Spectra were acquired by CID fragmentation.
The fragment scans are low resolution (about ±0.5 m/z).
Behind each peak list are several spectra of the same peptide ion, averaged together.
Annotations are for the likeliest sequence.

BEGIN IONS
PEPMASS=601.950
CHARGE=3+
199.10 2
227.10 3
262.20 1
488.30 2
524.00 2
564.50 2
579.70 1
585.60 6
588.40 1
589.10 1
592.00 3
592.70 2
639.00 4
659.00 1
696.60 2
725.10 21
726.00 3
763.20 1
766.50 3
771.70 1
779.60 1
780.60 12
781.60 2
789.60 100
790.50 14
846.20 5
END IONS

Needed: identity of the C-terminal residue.
R, that is, arginine.

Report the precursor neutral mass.
1802.828 Da, where the mass equals 3 times (m/z − 1.00728).

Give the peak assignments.
524.00 = y9++; 639.00 = y11++; 696.60 = y12++; 725.10 = y13++; 789.60 = y14++; 846.20 = y15++; 227.10 = b2; 780.60 = y14-H2O++

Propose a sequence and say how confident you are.
LLEGDTEGTRDEPESR (secure)

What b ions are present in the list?
b2.

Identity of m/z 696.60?
The peak at m/z 696.60 belongs to y12++, i.e. the last 12 residues (DTEGTRDEPESR), charge 2+.

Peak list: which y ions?
y9, y11, y12, y13, y14 and y15.